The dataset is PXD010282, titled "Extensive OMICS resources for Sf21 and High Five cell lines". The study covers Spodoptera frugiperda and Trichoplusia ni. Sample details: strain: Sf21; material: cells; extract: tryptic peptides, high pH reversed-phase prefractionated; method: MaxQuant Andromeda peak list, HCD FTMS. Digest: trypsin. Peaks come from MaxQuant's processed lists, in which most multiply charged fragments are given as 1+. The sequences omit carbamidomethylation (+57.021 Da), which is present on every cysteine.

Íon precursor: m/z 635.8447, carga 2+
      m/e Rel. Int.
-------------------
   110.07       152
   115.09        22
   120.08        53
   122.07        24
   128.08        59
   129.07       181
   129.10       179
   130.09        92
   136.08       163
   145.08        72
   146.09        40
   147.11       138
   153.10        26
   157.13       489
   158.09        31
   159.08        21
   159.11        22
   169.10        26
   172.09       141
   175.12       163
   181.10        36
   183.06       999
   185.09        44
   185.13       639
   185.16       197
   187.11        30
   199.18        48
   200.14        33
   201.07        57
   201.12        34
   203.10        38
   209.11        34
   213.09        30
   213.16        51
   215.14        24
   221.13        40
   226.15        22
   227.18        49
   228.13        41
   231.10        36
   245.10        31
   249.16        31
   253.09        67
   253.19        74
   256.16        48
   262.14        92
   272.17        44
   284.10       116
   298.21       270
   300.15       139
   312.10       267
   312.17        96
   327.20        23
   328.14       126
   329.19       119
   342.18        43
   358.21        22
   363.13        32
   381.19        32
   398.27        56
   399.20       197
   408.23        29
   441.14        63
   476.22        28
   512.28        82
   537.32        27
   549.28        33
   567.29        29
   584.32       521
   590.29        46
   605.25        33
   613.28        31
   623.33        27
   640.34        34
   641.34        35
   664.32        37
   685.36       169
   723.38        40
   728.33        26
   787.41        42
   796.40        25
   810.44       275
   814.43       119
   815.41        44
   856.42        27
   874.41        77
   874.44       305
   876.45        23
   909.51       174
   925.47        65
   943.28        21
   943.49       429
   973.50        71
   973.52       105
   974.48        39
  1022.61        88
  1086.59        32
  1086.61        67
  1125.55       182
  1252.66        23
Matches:
- ALLVSM[+15.9949]QLHDK: confident, 99%
Modifications: oxidation on M6; Chemical formula: C55H95N15O17S; Theoretical neutral mass: 1269.6751 Da; Error: -0.2 ppm; Bonds covered: 8 of 10; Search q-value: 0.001; Order taken from the database: A1-L2, S5-M6
Identified fragments: 110.07 [imm. H], 129.10 [y(1)-H2O], 130.09 [y(1)-NH3], 147.11 [y(1)], 157.13 [a(2)], 185.13 [b(2)], 262.14 [y(2)], 298.21 [b(3)], 363.13 [internal SM[+15.9949]Q], 381.19 [y(3)-H2O], 399.20 [y(3)], 476.22 [internal SM[+15.9949]QL], 512.28 [y(4)], 640.34 [y(5)], 723.38 [y(6)-CH4SO], 874.41 [y(7)]